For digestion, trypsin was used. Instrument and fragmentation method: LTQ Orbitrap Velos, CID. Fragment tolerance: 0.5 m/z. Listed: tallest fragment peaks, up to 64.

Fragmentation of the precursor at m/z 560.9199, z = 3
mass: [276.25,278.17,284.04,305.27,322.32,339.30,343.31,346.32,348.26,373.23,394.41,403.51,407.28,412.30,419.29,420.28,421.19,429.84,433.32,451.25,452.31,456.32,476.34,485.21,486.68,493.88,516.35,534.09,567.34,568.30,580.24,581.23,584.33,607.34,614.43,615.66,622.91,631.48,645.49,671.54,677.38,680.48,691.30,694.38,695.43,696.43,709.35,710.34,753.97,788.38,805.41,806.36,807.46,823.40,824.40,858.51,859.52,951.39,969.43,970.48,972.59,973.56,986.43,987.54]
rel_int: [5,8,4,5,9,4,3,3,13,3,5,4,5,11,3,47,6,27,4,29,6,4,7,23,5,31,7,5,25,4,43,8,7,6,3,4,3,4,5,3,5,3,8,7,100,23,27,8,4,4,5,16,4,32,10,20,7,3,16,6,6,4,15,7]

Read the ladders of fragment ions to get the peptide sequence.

Precursor (3+) at m/z 560.9199: neutral mass 1679.738 Da.

y ladder as read from the C-terminus, with water plus a proton (19.018) as the base:
y2 322.32: +303.30 = a gap, perhaps F + R, or M(+15.99) + R
y3 451.25: +128.93 = E
y4 580.24: +128.99 = E
y5 709.35: +129.11 = E
y6 823.40: +114.05 = N
y7 986.43: +163.03 = Y
Interval from the last y ion to the full peptide (MH+): 694.32 = unidentified residues

b series (read from the N-terminus; start 1.007, a proton):
b1 420.28: +419.27 = D with the terminal +304.21
b2 567.34: +147.06 = F
b3 695.43: +128.09 = Q
b4 858.51: +163.08 = Y
b5 972.59: +114.08 = N

The steps fix [iTRAQ8plex]-DFQYNEEE[gap 303.30], where a mass stands for residues that they leave open.

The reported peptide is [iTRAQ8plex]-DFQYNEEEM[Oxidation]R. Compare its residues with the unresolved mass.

Gap 303.30 -> M[Oxidation]R (303.137)
Total: 1679.740 Da calculated, 1679.738 Da from the precursor.

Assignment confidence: high
Assignments:
322.32,y2
348.26,b3^2+
412.30,y6^2+
420.28,b1
421.19,b1 isotope
429.84,b4^2+
451.25,y3
452.31,y3 isotope
493.88,y7^2+
567.34,b2
568.30,b2 isotope
580.24,y4
581.23,y4 isotope
631.48,y9^2+
677.38,b3-H2O
691.30,y5-H2O
695.43,b3
696.43,b3 isotope
709.35,y5
710.34,y5 isotope
806.36,y6-NH3
807.46,y6-NH3 isotope
823.40,y6
824.40,y6 isotope
858.51,b4
859.52,b4 isotope
969.43,y7-NH3
970.48,y7-NH3 isotope
972.59,b5
973.56,b5 isotope
986.43,y7
987.54,y7 isotope